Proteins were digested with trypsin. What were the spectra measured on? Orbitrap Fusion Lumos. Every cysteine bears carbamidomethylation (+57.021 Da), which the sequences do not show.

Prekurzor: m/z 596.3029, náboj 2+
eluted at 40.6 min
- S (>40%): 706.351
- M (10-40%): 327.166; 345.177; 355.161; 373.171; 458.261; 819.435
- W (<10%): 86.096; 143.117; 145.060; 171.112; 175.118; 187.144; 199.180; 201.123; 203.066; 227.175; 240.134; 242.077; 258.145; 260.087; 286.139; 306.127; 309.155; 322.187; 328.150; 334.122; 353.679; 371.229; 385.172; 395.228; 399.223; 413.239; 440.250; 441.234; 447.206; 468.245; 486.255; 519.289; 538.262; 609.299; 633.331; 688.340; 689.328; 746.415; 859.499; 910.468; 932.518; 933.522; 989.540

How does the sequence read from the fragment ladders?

The precursor ion at m/z 596.3029 carries charge 2+, so its neutral mass is 1190.591 Da.

With water plus a proton (19.018) as the starting point, the y ladder from the C-terminus reads:
y1 175.118: +156.100 = R
y2 322.187: +147.069 = F
y4 538.262: +216.075 = a gap consistent with D + T, or E + S
y5 609.299: +71.037 = A
y6 706.351: +97.052 = P
y7 819.435: +113.084 = L/I
y8 932.518: +113.083 = L/I
y9 989.540: +57.022 = G
What is left from the last y ion to MH+: 202.06 = a gap consistent with A + M, or D + S

b ladder, read from the N-terminal end, beginning with a proton (1.007):
b2 203.066: +202.059 = a gap consistent with A + M, or D + S
b3 260.087: +57.021 = G
b4 373.171: +113.084 = L/I
b5 486.255: +113.084 = L/I

Combined: (202.059 Da)GLLPA(216.075 Da)FR. These steps give only the mass of each gap. L = Leu or Ile.

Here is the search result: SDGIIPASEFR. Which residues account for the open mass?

The gap of 202.059 is SD, calculated 202.059.
The gap of 216.075 is SE, calculated 216.075.
Total: 1190.593 Da calculated, 1190.591 Da from the precursor.

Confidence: 99%
Peaks accounted for: immonium L/I = 86.10, internal GI-CO = 143.12, internal GI = 171.11, y1+ = 175.12, internal II-CO = 199.18, b2+ = 203.07, internal II = 227.18, b3-H2O+ = 242.08, b3+ = 260.09, internal DGI = 286.14, y2+ = 322.19, a4+ = 345.18, y6++ = 353.68, b4-H2O+ = 355.16, b4+ = 373.17, internal PASE = 385.17, internal DGII = 399.22, a5+ = 458.26, b5-H2O+ = 468.25, b5+ = 486.26, y4+ = 538.26, y5+ = 609.30, y6-H2O+ = 688.34, y6-NH3+ = 689.33, y6+ = 706.35, y7+ = 819.44, y8+ = 932.52, y8+ 13C = 933.52, y9+ = 989.54
Probably mixed in: M(+15.99)WLINSSIGR/2 at m/z 596.81, with b2+ = 334.12, b3+ = 447.21, y5+ = 519.29, y6+ = 633.33, y7+ = 746.42, y8+ = 859.50